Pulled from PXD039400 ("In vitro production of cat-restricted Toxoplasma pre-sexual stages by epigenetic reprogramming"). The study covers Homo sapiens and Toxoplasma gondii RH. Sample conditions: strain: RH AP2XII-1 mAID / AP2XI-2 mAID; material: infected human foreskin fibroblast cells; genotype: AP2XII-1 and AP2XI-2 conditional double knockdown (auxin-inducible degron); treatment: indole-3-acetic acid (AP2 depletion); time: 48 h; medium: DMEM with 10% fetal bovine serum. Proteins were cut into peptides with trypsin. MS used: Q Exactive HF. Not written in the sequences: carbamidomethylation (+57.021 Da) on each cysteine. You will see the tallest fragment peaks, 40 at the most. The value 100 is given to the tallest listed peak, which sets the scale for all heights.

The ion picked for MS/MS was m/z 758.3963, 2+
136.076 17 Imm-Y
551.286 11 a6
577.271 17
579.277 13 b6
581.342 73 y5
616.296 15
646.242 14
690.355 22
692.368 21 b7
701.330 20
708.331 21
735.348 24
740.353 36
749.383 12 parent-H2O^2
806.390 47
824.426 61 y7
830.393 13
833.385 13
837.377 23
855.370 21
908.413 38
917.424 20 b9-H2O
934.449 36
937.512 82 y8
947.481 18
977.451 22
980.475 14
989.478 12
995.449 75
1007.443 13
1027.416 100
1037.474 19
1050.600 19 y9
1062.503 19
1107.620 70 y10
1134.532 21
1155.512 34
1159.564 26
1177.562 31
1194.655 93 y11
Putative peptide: TGYSGLINEPHVTK
Estimated confidence: 99%
Modifications: none; Calculated mass: 1514.7729 Da; Precursor mass error: +3.4 ppm; Matched intensity: 39%; Bonds covered: 6 of 13; Neutral mass: 1514.778 Da